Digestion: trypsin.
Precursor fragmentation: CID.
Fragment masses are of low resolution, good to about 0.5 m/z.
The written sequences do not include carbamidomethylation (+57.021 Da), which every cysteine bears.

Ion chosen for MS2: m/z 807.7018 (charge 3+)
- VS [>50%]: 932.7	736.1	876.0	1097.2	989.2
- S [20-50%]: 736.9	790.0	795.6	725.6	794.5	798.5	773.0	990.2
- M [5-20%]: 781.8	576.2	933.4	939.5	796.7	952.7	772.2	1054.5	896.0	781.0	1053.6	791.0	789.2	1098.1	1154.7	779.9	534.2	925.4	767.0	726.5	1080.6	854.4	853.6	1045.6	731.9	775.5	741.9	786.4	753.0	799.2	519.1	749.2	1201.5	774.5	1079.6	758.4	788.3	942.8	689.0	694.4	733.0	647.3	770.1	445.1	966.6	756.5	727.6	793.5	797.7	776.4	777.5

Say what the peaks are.
939.5 is y7, 1054.5 is y8 +D, 1201.5 is y9 +F, 794.5 is y12++ +DRD, 876.0 is y13++ +Y, 932.7 is y14++ +I, 989.2 is y15++ +I, 1053.6 is y16++ +E, 1097.2 is y17++ +S, 731.9 is y17+++, 1154.7 is y18++ +D, 770.1 is y18+++, 445.1 is b4, 741.9 is b12++, 758.4 is y6-H2O

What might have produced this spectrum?
LDSEIIYDRDFDYDYFGFK (0.99)

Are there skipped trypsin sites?
Total missed: 1 (after R9).

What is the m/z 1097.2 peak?
The ion y17++ accounts for m/z 1097.2: the last 17 residues (SEIIYDRDFDYDYFGFK), charge 2+.

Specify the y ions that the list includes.
y7, y8, y9, y12, y13, y14, y15, y16, y17 and y18.